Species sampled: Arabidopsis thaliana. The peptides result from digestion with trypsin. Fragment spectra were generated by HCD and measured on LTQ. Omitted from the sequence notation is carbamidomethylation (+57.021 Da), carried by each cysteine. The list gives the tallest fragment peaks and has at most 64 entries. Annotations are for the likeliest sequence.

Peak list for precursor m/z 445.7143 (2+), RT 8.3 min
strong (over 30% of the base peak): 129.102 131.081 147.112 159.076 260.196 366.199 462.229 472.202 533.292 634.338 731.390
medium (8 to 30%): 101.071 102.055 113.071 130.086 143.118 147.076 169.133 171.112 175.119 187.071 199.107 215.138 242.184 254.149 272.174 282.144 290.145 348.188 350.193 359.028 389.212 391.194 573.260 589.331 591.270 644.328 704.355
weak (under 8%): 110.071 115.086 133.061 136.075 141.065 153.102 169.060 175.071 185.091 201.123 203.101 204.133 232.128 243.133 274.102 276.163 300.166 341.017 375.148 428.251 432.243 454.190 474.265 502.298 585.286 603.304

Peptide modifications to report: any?
No, nothing to report.

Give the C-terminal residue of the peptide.
Arginine, i.e. R.

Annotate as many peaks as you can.
* 175.12 = y1 +R
* 391.19 = y3 +SE
* 462.23 = y4 +A
* 591.27 = y5 +E
* 704.36 = y6 +L
* 187.07 = b2 +EG
* 573.26 = y5-H2O
* 169.06 = b2-H2O
* 282.14 = b3-H2O
* 102.06 = a1
* 159.08 = a2

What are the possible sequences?
EGLEASER
Chance of being right: 0.99

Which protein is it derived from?
TSK-associating protein 1 (TSA1, F4ICX9), residues 632 to 639 (shared; other genes: 4).

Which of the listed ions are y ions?
y1, y3, y4, y5 and y6.